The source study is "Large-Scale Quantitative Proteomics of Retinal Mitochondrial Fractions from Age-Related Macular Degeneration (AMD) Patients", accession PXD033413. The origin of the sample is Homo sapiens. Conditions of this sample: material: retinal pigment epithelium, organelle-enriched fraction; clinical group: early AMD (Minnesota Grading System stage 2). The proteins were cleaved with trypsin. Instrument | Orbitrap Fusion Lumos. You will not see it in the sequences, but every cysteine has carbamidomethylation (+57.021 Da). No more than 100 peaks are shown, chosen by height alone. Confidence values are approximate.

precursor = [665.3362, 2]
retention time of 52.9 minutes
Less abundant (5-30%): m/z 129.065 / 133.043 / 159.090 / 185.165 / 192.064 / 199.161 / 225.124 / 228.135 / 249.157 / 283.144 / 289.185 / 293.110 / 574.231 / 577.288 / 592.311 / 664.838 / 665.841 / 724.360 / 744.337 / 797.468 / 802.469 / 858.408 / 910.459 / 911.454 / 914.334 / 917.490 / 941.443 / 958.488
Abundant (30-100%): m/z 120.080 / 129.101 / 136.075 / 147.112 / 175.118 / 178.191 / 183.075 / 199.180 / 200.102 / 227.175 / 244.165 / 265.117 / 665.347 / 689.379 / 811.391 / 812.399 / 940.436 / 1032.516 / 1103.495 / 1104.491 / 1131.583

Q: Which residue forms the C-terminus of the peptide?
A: Lysine (K).

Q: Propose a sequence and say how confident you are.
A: LLYESFSNQTK (very strong, 99%)

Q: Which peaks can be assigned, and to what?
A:
ion	m/z
y1	147.112
y5	577.288
y6	724.360
y7	811.391
y8	940.436
y9	1103.495
b2	227.175
y1-H2O	129.101
a2	199.180
imm. F	120.080
imm. Y	136.075
y7 isotope	812.399
y8 isotope	941.443
y9 isotope	1104.491